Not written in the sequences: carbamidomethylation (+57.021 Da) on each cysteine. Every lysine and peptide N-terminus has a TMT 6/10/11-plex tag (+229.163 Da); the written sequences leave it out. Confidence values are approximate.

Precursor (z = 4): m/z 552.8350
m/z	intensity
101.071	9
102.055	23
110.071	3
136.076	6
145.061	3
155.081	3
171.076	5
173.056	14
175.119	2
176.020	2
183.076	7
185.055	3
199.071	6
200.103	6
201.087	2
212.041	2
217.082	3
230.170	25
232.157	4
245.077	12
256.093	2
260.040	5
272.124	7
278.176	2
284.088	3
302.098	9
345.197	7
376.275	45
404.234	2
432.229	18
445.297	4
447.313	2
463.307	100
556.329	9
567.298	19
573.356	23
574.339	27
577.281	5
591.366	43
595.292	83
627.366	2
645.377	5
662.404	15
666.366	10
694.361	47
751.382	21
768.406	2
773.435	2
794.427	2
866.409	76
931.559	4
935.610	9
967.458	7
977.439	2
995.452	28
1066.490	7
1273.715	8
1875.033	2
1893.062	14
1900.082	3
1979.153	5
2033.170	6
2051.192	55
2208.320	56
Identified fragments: 376.275: y1, 447.313: y2, 935.610: y4, 931.559: b4, 1273.715: b7, 694.361: b8-NH3^2+, 2208.320: p, 101.071: imm(Q), 102.055: imm(E), 230.170: intact tag
Top candidate: SQKEINDMKAK, probability 0.90
Calculated mass: 2207.3119 Da; Share of listed intensity explained: 24%; Backbone bonds with an ion: 4 of 10; Source protein: Cytoskeleton-associated protein 4 (CKAP4, Q07065); Neutral mass: 2207.311 Da

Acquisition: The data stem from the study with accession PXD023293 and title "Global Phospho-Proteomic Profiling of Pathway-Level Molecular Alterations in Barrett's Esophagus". The sample is from Homo sapiens. Conditions of this sample: material: esophageal biopsy; multiplexed: Barrett's esophagus, paired adjacent normal and non-Barrett's control biopsies. The sample was digested using trypsin. Analysis was carried out on Q Exactive HF-X. Where isotope peaks gave a fragment's charge, it was converted to its singly charged m/z.